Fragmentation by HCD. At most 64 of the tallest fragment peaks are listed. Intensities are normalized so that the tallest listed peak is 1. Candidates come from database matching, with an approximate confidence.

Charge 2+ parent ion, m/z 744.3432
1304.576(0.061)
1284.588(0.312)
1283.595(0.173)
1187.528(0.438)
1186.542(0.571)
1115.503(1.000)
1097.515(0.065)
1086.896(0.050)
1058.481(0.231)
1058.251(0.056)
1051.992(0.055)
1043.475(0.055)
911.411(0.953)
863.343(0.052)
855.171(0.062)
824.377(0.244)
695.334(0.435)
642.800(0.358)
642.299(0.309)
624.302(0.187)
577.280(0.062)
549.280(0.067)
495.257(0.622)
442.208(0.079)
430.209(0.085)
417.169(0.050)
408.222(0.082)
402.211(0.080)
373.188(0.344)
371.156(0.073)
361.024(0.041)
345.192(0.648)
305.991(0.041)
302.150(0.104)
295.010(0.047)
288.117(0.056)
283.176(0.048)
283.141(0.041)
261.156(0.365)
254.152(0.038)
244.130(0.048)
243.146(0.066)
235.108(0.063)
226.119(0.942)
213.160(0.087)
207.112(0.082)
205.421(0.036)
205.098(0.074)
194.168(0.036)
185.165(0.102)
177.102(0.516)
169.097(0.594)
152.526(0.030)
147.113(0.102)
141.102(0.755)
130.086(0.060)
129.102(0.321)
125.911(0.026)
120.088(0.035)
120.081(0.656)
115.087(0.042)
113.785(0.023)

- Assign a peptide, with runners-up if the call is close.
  {"GFPAGFSEAESFNK": "almost certain"}

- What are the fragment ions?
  [(147.113, "y1 +K"), (261.156, "y2 +N"), (408.222, "y3 +F"), (495.257, "y4 +S"), (624.302, "y5 +E"), (695.334, "y6 +A"), (824.377, "y7 +E"), (911.411, "y8 +S"), (1058.481, "y9 +F"), (1115.503, "y10 +G"), (1186.542, "y11 +A"), (1283.595, "y12 +P"), (642.299, "y12^2"), (205.098, "b2 +GF"), (302.150, "b3 +P"), (373.188, "b4 +A"), (430.209, "b5 +G"), (577.280, "b6 +F"), (129.102, "y1-H2O"), (130.086, "y1-NH3"), (243.146, "y2-H2O"), (244.130, "y2-NH3"), (177.102, "a2"), (345.192, "a4"), (402.211, "a5"), (549.280, "a6"), (141.102, "internal PA-CO"), (169.097, "internal PA"), (207.112, "internal FS-CO"), (226.119, "internal PAG"), (235.108, "internal FS"), (288.117, "internal SEA"), (120.081, "immonium F"), (642.800, "y12^2 M+1")]

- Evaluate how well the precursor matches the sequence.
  -0.7 ppm, based on a calculated m/z of 744.3437.

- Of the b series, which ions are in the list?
  b2, b3, b4, b5 and b6.

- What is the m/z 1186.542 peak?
  The signal at m/z 1186.542 is annotated y11: the last 11 residues (AGFSEAESFNK), charge 1+.

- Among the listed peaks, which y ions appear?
  y1, y2, y3, y4, y5, y6, y7, y8, y9, y10, y11 and y12.